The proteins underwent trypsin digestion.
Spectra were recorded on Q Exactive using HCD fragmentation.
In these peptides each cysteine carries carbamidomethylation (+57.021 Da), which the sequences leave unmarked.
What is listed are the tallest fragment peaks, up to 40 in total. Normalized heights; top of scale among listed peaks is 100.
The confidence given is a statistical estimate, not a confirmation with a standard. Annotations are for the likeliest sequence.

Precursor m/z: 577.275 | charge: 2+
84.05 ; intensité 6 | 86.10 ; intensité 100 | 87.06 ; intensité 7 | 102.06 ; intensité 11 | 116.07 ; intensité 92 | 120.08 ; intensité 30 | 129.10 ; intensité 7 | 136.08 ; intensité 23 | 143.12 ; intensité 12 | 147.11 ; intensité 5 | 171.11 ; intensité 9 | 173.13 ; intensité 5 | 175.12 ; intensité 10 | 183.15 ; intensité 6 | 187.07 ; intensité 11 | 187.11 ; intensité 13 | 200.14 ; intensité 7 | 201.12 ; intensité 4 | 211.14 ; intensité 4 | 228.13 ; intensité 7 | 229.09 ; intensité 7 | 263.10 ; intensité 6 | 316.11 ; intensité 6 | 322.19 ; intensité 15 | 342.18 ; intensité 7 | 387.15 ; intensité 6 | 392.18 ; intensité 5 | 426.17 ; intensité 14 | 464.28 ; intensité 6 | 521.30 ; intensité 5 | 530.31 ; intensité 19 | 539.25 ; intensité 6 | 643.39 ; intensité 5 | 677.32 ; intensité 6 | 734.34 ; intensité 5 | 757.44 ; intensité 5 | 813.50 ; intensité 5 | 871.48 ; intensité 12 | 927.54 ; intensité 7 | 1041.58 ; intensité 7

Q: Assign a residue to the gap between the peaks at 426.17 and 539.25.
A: Observed 113.08, residue mass 113.08, matched to leucine or isoleucine (L/I).

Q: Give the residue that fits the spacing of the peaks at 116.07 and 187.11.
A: It works out to 71.04, which fits alanine (A) (residue mass 71.04).

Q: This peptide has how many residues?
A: Peptide length = 10 residues.

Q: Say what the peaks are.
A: 116.07 y1+ | 187.11 y2+ | 263.10 b2+ | 426.17 b3+ | 539.25 b4+ | 143.12 internal LG-CO | 171.11 internal LG | 187.07 internal GE | 316.11 internal GEE | 387.15 internal GEEA | 392.18 internal DYL | 84.05 E-H2O immonium | 86.10 L/I immonium | 102.06 E immonium | 120.08 F immonium | 136.08 Y immonium

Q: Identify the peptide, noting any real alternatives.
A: FDYLLGEEAP
Match confidence: firm, 99%
Other contenders: none in contention

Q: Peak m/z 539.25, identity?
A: m/z 539.25 is due to b4+, that is, the first 4 residues (FDYL), charge 1+.

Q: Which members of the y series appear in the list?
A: y1 and y2.

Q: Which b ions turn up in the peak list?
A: b2, b3 and b4.

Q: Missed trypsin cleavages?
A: None were missed.